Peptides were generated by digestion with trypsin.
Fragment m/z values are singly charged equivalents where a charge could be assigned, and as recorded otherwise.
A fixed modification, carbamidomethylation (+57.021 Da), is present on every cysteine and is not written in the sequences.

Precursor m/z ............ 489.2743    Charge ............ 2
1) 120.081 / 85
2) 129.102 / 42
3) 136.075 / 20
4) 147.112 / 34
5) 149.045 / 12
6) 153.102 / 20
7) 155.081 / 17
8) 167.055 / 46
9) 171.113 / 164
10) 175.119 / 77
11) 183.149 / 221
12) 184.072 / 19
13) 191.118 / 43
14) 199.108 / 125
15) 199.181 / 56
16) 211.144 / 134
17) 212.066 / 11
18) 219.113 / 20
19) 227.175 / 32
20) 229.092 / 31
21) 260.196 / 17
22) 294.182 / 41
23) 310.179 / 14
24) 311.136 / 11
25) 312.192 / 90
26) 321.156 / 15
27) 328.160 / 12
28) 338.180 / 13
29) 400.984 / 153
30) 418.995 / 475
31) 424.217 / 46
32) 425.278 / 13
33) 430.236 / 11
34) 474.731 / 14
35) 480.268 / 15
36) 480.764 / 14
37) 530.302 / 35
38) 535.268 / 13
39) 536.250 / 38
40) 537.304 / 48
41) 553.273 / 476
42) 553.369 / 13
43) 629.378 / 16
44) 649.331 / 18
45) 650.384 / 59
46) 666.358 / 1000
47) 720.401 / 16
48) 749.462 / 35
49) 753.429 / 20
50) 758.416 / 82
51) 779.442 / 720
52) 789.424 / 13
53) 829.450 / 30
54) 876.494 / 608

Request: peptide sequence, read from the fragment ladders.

A neutral mass of 976.534 Da follows from the precursor at m/z 489.2743 with charge 2+.

y ladder (C-terminus first), start = water + proton (19.018):
y1 175.119: +156.101 = R
y2 338.180: +163.061 = Y
y4 553.273: +215.093 = a gap (could be N + T, or Q + S, in either order)
y5 666.358: +113.085 = L/I
y6 779.442: +113.084 = L/I
y7 876.494: +97.052 = P
MH+ exceeds the last y ion by 101.05, corresponding to T

b series from the N-terminal end, starting value H+ (1.007):
b2 199.108: +198.101 = a gap (could be P + T, in either order)
b3 312.192: +113.084 = L/I
b4 425.278: +113.086 = L/I

From these steps alone: TPLL<215.093>YR. Leu and Ile weigh the same, so both are written L.

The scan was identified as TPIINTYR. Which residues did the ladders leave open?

215.093: NT, 215.091 by calculation
Its calculated mass is 976.534 Da, and the precursor gives 976.534.

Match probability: 99%
Peak annotations: y1 175.119, y2 338.180, y4 553.273, y5 666.358, y6 779.442, y7 876.494, b2 199.108, b3 312.192, b4 425.278, y2-NH3 321.156, y4-H2O 535.268, y4-NH3 536.250, y5-NH3 649.331, y7-NH3++ 430.236, b3-H2O 294.182, a2 171.113, prec-H2O++ 480.268, prec-NH3++ 480.764, internal PI-CO 183.149, internal II-CO 199.181, internal PI 211.144, internal II 227.175, immonium Y 136.075